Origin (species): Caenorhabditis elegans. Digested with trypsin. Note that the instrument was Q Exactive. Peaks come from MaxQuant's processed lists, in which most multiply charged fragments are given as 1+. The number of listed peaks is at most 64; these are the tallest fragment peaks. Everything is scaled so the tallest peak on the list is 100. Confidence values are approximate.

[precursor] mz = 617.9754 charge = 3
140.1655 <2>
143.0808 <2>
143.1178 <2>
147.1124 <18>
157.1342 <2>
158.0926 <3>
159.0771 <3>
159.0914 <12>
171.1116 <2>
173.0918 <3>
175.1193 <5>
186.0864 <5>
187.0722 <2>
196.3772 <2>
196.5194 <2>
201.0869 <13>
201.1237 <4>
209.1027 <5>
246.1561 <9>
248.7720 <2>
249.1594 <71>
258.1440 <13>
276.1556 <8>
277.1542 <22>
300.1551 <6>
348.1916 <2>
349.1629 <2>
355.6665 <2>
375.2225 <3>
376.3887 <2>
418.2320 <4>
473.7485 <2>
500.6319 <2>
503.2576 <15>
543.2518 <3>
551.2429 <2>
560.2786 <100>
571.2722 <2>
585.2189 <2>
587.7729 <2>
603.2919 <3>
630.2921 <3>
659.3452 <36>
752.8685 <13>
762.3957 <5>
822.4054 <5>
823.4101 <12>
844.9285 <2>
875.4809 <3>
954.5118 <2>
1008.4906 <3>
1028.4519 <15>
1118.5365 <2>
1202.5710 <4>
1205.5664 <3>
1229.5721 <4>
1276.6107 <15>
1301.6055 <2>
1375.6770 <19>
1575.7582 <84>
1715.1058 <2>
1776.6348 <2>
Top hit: YLAEVASGDDRNSVVEK (0.99)
Mods: none; Formula: C78H126N22O30; Calculated monoisotopic mass: 1850.9010 Da; Explained intensity: 52%; Bond coverage: 11 of 16; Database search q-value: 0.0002; Species: Caenorhabditis elegans; Stretches of unproven order: G8-D9, D10-V14
Peaks accounted for: 143.1178 internal-VA-28 | 147.1124 y(1) | 159.0771 internal-AS | 171.1116 internal-VA | 173.0918 internal-AE-28 | 201.0869 internal-AE | 249.1594 a(2) | 258.1440 y(2)-18 | 276.1556 y(2) | 277.1542 b(2) | 300.1551 internal-AEV | 348.1916 b(3) | 375.2225 y(3) | 473.7485 y(8)^2+ | 603.2919 y(11)^2+ | 630.2921 y(12)-17^2+ | 752.8685 y(14)^2+ | 844.9285 y(16)^2+ | 1118.5365 y(10) | 1205.5664 y(11) | 1276.6107 y(12) | 1375.6770 y(13) | 1575.7582 y(15)